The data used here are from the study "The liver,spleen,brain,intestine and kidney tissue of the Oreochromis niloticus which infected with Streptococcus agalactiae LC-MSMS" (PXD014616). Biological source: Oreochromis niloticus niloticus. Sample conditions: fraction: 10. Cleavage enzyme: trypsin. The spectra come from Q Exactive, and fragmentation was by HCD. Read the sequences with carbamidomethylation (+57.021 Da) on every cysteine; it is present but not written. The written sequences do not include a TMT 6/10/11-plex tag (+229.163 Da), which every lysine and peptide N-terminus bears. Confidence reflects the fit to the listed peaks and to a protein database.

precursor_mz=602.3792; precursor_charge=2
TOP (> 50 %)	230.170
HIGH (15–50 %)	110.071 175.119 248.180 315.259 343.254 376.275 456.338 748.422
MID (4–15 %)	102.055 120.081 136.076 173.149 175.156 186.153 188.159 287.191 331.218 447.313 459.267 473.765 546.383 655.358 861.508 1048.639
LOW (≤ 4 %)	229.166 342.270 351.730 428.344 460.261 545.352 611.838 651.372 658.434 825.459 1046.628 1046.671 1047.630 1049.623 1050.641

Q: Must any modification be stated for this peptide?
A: No, there is none to report.

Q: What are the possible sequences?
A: ILPGSMK, probable

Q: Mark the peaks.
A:
230.170,whole tag
315.259,a1
343.254,b1
376.275,y1
428.344,a2
456.338,b2
651.372,y4
748.422,y5
861.508,y6

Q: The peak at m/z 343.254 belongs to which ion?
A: The ion at m/z 343.254 is b1, corresponding to the first residue (I), charge 1+.